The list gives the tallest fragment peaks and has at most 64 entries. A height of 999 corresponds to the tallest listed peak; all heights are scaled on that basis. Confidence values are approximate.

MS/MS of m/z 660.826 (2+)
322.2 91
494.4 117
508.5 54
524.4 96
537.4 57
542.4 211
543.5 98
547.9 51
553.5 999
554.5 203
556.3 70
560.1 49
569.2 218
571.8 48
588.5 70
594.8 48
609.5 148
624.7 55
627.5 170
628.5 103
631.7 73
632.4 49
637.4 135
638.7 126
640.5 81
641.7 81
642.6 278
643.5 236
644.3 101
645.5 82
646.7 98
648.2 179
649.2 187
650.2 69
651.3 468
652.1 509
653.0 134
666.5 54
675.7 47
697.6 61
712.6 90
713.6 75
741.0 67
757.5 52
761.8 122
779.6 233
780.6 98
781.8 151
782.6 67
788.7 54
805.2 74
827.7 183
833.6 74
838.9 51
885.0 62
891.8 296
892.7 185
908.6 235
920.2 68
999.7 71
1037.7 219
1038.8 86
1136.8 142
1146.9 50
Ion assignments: y2 at 322.2, y4 at 494.4, b5-H2O at 524.4, b5 at 542.4, b5 isotope at 543.5, y10++ at 569.2, y5 at 609.5, a6 at 627.5, prec-H2O++ at 652.1, y6 at 666.5, b7 at 712.6, y7 at 779.6, y7 isotope at 780.6, b8 at 827.7, y8 at 908.6, b10 at 999.7, y9 at 1037.7, y9 isotope at 1038.8, y10 at 1136.8, b11 at 1146.9
Top hit: AIVEEIGDGDFR
Reliability: 0.99
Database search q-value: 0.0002

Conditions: The sample is from Selaginella moellendorffii. Experimental condition: run type: fraction series; material: green tissue; extract: native protein extract, size exclusion chromatography; fraction: SEC fraction 03. For digestion, trypsin was used. The peptides were measured on Orbitrap Fusion Lumos. Expect fragment mass errors of up to 0.5 m/z.